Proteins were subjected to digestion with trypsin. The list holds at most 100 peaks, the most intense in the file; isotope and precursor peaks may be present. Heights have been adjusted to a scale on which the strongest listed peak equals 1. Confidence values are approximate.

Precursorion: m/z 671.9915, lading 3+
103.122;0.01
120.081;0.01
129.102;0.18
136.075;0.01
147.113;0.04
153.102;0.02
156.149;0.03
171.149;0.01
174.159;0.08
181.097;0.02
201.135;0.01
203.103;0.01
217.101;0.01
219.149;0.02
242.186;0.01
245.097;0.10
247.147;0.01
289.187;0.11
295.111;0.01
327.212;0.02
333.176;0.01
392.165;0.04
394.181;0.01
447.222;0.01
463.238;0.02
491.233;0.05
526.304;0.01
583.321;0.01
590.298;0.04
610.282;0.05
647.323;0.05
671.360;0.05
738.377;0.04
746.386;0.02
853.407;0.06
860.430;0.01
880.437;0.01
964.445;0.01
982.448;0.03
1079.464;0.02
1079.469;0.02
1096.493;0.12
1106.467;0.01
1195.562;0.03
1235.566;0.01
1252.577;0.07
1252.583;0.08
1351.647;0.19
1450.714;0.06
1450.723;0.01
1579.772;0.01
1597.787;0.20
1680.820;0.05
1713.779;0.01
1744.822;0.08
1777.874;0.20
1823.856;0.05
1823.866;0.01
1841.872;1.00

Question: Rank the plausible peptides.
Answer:
1) TAPM[Oxidation]FVVGVNEDKYNGEK: secure

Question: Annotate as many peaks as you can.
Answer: 147.113 y1, 333.176 y3, 447.222 y4, 610.282 y5, 738.377 y6, 853.407 y7, 982.448 y8, 1096.493 y9, 1195.562 y10, 1252.583 y11, 1351.647 y12, 1450.714 y13, 1597.787 y14, 1744.822 y15, 1841.872 y16, 129.102 y1-H2O, 964.445 y8-H2O, 1079.464 y9-NH3, 1235.566 y11-NH3, 1579.772 y14-H2O, 1680.820 y15-CH4SO, 1777.874 y16-CH4SO, 1823.866 y16-H2O, 217.101 internal PM[Oxidation]-CO, 245.097 internal PM[Oxidation], 295.111 internal M[Oxidation]F, 392.165 internal PM[Oxidation]F, 394.181 internal M[Oxidation]FV, 491.233 internal PM[Oxidation]FV, 590.298 internal PM[Oxidation]FVV, 647.323 internal PM[Oxidation]FVVG, 120.081 immonium F, 136.075 immonium Y

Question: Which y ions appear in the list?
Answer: y1, y3, y4, y5, y6, y7, y8, y9, y10, y11, y12, y13, y14, y15 and y16.

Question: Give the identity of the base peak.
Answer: That's y16 at m/z 1841.872, in other words the last 16 residues (PMFVVGVNEDKYNGEK), charge 1+.

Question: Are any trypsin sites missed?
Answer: Yes; the enzyme missed 1, after K13.